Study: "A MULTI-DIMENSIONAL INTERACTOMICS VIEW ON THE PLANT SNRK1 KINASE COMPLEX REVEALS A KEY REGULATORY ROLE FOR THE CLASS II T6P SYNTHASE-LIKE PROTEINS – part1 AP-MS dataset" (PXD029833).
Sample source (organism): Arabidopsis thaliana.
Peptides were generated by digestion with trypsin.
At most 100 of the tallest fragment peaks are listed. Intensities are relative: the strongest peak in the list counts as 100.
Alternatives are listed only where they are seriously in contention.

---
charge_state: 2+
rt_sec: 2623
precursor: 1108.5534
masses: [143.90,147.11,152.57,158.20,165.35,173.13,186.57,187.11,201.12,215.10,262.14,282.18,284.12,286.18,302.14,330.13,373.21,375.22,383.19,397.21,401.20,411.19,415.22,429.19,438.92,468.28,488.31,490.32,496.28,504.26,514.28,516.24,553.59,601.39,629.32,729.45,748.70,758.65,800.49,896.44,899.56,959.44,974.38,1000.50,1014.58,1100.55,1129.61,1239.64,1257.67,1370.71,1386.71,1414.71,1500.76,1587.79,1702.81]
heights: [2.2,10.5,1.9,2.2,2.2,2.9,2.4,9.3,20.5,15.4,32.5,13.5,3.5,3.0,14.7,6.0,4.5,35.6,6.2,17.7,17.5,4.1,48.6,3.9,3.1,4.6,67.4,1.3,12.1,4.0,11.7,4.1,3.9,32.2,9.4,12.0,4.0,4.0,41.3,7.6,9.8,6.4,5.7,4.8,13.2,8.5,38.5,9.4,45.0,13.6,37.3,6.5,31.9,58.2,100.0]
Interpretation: LSVDVDSNEQDDVAQILLDK
Certainty: 99%
Calculated mass: 2215.0856 Da
Precursor mass error: +3.0 ppm
Bonds covered: 17 of 19
Protein's organism: Arabidopsis thaliana
Precursor neutral mass: 2215.092 Da
Peptide ends: one end was not made by the enzyme
Order not fixed by the main ion series: L1-S2, V3-D4
Ions assigned: 147.11 [y1]; 173.13 [a2]; 187.11 [int SV]; 201.12 [b2]; 215.10 [int VD]; 262.14 [y2]; 282.18 [b3-18]; 284.12 [int SVD-18]; 302.14 [int SVD]; 330.13 [int DVD]; 375.22 [y3]; 397.21 [b4-18]; 401.20 [int SVDV]; 415.22 [b4]; 488.31 [y4]; 496.28 [b5-18]; 514.28 [b5]; 601.39 [y5]; 629.32 [b6]; 729.45 [y6]; 800.49 [y7]; 899.56 [y8]; 959.44 [b9]; 1014.58 [y9]; 1129.61 [y10]; 1257.67 [y11]; 1386.71 [y12]; 1500.76 [y13]; 1587.79 [y14]; 1702.81 [y15]